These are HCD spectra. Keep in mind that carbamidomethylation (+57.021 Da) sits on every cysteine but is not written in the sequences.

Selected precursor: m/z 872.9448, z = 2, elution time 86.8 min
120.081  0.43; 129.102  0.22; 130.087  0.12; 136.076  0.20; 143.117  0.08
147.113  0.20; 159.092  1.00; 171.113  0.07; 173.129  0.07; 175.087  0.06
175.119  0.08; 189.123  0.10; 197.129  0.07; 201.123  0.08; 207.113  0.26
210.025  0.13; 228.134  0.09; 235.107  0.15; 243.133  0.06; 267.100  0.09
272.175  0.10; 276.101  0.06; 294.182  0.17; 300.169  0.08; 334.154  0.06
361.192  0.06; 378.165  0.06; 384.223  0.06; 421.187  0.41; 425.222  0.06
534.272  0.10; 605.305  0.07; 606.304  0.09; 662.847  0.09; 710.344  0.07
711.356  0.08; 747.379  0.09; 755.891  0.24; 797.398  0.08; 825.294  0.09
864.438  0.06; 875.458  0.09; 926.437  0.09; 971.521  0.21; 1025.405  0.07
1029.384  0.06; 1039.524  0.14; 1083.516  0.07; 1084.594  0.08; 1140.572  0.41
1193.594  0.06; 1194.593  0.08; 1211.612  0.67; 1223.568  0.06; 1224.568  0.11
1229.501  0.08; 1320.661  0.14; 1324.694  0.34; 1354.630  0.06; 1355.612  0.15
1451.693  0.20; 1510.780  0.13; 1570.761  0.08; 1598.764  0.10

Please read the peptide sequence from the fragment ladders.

With m/z 872.9448 and charge 2+, the precursor has a neutral mass of 1743.875 Da.

y series, read from the C-terminus, starting from water plus a proton (19.018):
y1 147.113: +128.095 = K
y2 294.182: +147.069 = F
y3 425.222: +131.040 = M
y? 797.398: +372.176 = a gap consistent with W + W
y? 926.437: +129.039 = E
y? 1039.524: +113.087 = L/I
y? 1140.572: +101.048 = T
y? 1211.612: +71.040 = A
y? 1324.694: +113.082 = L/I
y? 1510.780: +186.086 = W
Intact peptide (MH+) less the final y ion: 234.10 = possibly A + Y, or F + S, or H + P

b ions, from the N-terminus, starting at a proton (1.007):
b2 235.107: +234.100 = possibly A + Y, or F + S, or H + P
b3 421.187: +186.080 = W
b4 534.272: +113.085 = L/I
b5 605.305: +71.033 = A
b? 1320.661: +715.356 = residues not identified by this step
b? 1451.693: +131.032 = M
b? 1598.764: +147.071 = F
Subtract the last b ion from the whole peptide (MH+, less water): 128.11 = K

These steps get as far as [234.100]WLATLE[372.176]MFK, leaving the gaps open. Any L could be I.

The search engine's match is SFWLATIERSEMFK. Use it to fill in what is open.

SF accounts for the 234.100 gap (calc. 234.100).
RSE accounts for the 372.176 gap (calc. 372.176).
Its calculated mass is 1743.865 Da, and the precursor gives 1743.875.

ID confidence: secure
Peaks accounted for:
ion	m/z
imm(F)	120.081
y1-H2O	129.102
y1-NH3	130.087
y1	147.113
imm(W)	159.092
a2	207.113
b2	235.107
int IE	243.133
int WL-CO	272.175
y2	294.182
int WL	300.169
int FW	334.154
b3	421.187
y3	425.222
b4	534.272
b5	605.305
y10^2+	606.304
y11^2+	662.847
y12-NH3^2+	747.379
y12^2+	755.891
y6	797.398
p-NH3^2+	864.438
y7	926.437
y8	1039.524
y9	1140.572
y10-H2O	1193.594
y10-NH3	1194.593
y10	1211.612
b11	1320.661
y11	1324.694
b12	1451.693
y12	1510.780
b13	1598.764